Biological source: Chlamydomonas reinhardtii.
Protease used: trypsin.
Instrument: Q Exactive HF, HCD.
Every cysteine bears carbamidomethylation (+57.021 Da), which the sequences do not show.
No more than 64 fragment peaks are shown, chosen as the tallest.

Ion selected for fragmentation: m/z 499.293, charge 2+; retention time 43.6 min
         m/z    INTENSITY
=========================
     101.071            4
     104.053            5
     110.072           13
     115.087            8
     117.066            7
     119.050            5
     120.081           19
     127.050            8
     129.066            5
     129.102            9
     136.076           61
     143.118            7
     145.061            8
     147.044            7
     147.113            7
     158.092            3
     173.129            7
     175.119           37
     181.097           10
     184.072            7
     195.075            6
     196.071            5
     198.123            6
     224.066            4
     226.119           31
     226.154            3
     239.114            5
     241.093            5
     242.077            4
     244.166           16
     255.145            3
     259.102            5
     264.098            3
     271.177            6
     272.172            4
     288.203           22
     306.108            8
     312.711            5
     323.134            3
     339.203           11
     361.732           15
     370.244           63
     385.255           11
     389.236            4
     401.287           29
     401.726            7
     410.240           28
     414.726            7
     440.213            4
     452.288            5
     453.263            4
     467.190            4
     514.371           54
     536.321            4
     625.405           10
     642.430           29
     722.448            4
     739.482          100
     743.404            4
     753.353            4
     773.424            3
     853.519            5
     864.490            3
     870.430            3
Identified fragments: 175.119 [y1 +R], 288.203 [y2 +L], 401.287 [y3 +I], 514.371 [y4 +L], 642.430 [y5 +Q], 739.482 [y6 +P], 370.244 [y6(2+)], 853.519 [y7 +N], 145.061 [b2 +GS], 259.102 [b3 +N], 158.092 [y1-NH3], 271.177 [y2-NH3], 625.405 [y5-NH3], 361.732 [y6-NH3(2+)], 127.050 [b2-H2O], 241.093 [b3-H2O], 242.077 [b3-NH3], 467.190 [b5-NH3], 117.066 [a2], 198.123 [int(PQ-CO)], 226.119 [int(PQ)], 339.203 [int(PQL)], 452.288 [int(PQLI)], 101.071 [Q immonium]
Interpretation: GSNPQLILR
Confidence: 0.99
Other candidates: none in contention
Modifications: none; Molecular formula: C43H76N14O13; Matched intensity: 59%; Cleavages seen: 7 of 8; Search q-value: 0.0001; Observed mass: 996.571 Da